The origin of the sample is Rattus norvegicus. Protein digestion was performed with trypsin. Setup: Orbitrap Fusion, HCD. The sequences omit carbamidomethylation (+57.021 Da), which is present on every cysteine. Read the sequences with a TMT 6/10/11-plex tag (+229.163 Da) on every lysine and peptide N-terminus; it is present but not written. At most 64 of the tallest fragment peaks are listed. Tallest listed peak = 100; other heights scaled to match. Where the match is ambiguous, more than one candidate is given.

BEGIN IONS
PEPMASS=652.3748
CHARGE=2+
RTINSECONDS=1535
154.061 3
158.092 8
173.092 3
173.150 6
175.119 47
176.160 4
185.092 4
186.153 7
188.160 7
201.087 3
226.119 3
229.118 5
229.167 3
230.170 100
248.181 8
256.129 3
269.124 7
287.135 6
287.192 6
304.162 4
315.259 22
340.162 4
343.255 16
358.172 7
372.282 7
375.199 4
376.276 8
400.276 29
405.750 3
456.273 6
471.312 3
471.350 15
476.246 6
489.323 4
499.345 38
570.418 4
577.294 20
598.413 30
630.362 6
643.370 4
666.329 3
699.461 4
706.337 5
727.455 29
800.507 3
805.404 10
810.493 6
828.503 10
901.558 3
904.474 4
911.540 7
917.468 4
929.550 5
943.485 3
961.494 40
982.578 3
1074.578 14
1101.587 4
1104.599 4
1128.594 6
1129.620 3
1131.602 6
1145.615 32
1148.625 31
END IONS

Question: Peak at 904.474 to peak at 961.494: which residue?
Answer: The observed gap, 57.020, agrees with the residue mass of glycine (G), 57.021.

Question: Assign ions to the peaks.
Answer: 175.119 y1, 304.162 y2, 375.199 y3, 476.246 y4, 577.294 y5, 706.337 y6, 805.404 y7, 904.474 y8, 961.494 y9, 343.255 b1, 400.276 b2, 499.345 b3, 598.413 b4, 727.455 b5, 828.503 b6, 929.550 b7, 158.092 y1-NH3, 287.135 y2-NH3, 358.172 y3-NH3, 943.485 y9-H2O, 810.493 b6-H2O, 911.540 b7-H2O, 982.578 b8-H2O, 315.259 a1, 372.282 a2, 471.350 a3, 570.418 a4, 699.461 a5, 800.507 a6, 901.558 a7, 643.370 precursor-H2O++, 173.092 int TA, 201.087 int AE, 229.118 int VE, 230.170 tag ion

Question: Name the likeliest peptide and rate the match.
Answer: IGVVETTAER
Est. probability: 99%

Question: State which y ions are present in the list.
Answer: y1, y2, y3, y4, y5, y6, y7, y8 and y9.